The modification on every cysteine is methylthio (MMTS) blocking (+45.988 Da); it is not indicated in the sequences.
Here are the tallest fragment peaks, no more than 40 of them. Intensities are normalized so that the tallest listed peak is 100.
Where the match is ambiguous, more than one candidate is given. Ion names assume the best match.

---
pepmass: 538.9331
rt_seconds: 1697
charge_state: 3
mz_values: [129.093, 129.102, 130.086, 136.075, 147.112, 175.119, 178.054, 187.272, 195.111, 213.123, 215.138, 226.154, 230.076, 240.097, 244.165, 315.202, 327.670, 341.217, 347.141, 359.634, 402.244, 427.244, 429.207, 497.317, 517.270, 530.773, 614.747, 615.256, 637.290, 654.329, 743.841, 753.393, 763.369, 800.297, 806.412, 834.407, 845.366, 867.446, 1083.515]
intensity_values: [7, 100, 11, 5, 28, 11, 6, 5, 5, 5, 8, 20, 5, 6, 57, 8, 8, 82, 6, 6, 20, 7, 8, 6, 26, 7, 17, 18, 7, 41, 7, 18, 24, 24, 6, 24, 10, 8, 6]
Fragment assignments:
ion	m/z
y1	175.119
y3	402.244
y4	517.270
y5	654.329
y5^2	327.670
y6	753.393
y7	867.446
y9	1083.515
y13^2	743.841
b8-17	845.366
Peptide matches:
- KSSTQDTNVHDNLR 0.99
Mods: none
Molecular formula: C64H107N23O26
Theoretical neutral mass: 1613.7758 Da
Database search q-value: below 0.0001
Species: Saccharomyces cerevisiae
Neutral mass: 1613.777 Da
Order taken from the database: S2-Q5, D6-T7, N12-L13

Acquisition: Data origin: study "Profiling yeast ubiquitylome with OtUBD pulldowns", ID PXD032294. The sample was obtained from Saccharomyces cerevisiae. Recorded for this sample: material: whole cell lysate, affinity pulldown eluate; medium: YPD; time: mid-exponential phase. The digesting enzyme was trypsin. The data come from Q Exactive.